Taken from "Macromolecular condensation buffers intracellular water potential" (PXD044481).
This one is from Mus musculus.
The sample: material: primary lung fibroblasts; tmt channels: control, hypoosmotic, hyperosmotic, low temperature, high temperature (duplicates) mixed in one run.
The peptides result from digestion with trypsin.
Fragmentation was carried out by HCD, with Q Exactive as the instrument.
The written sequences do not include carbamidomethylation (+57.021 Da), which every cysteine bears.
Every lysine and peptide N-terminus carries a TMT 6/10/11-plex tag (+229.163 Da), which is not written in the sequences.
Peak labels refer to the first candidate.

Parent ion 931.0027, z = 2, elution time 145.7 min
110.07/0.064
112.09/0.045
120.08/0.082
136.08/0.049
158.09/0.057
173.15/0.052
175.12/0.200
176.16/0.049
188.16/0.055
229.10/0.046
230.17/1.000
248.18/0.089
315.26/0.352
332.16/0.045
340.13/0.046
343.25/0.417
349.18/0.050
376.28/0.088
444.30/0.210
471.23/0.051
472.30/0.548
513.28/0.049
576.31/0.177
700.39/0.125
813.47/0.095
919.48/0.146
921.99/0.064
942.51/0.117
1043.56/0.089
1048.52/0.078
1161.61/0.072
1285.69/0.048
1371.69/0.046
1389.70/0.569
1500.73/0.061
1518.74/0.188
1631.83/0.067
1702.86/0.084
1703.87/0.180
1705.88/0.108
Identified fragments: 175.12 [y1] | 349.18 [y3] | 576.31 [y5] | 919.48 [y8] | 1048.52 [y9] | 1161.61 [y10] | 1389.70 [y12] | 1518.74 [y13] | 343.25 [b1] | 472.30 [b2] | 700.39 [b4] | 813.47 [b5] | 942.51 [b6] | 1043.56 [b7] | 1285.69 [b9] | 158.09 [y1-NH3] | 332.16 [y3-NH3] | 1371.69 [y12-H2O] | 1500.73 [y13-H2O] | 315.26 [a1] | 444.30 [a2] | 921.99 [precursor-H2O 2+] | 229.10 [internal PM] | 471.23 [internal EPML] | 112.09 [Imm-R-NH3] | 230.17 [whole tag]
Match: IEPMLETLENLSSR (confidence 0.99)
Modified residues: only the fixed ones; Molecular formula: C77[13C]4H138N19[15N]O27S; Theoretical neutral mass: 1859.9866 Da; Mass error: +2.3 ppm; Cleavages seen: 9 of 13; Protein match: Microtubule-actin cross-linking factor 1, isoforms 6/7 (Macf1, Q69ZZ9); Protein positions: 1819-1832; Organism: Mus musculus; Measured neutral mass: 1859.991 Da